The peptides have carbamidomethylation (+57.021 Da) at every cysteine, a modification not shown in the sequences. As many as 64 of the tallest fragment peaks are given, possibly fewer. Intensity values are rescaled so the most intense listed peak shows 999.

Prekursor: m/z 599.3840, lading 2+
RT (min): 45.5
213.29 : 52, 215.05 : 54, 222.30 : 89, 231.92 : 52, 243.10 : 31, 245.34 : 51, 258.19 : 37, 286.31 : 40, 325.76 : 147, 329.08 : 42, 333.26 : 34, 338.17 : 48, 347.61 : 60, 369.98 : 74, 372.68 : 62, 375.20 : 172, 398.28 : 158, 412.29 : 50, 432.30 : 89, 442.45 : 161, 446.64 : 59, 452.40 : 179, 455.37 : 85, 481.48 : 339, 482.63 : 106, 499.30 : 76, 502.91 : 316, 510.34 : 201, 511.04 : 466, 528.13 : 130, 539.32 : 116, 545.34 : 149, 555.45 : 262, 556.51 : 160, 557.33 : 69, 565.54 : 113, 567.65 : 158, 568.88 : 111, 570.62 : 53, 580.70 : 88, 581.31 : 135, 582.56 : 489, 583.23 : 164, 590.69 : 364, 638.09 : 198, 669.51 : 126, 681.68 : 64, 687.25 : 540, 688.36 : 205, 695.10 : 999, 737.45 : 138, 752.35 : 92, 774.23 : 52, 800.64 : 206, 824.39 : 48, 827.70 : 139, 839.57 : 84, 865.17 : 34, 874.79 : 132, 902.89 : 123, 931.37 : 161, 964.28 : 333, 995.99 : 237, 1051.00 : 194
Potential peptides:
1) AAAALIIAGLVSK | 0.99
Theoretical neutral mass: 1196.7493 Da
Backbone bonds with an ion: 6 of 12
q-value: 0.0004
Protein match: UDP-N-acetylglucosamine 1-carboxyvinyltransferase (murA, A0A2T5IN66)
Position in protein: 374-386
Taxon: Trichococcus patagoniensis
Neutral mass: 1196.753 Da
Residues the ladder does not order: A3-I6, I7-A8, S12-K13
Ions assigned: 502.91 (y5), 687.25 (y7), 528.13 (y11++), 511.04 (b6), 695.10 (b8), 752.35 (b9), 865.17 (b10), 964.28 (b11), 369.98 (a5), 688.36 (y7 M+1)

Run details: The biological material was derived from Trichococcus patagoniensis. Experimental condition: strain: DSM 18806T; material: cells; treatment: growth at 30 °C; extract: French press lysate, in-gel tryptic digest; fraction: gel slice b. The peptides come from proteins digested with trypsin. Acquisition details: instrument LTQ Orbitrap, fragmentation CID. Fragments were measured at unit resolution, so match them within 0.5 m/z.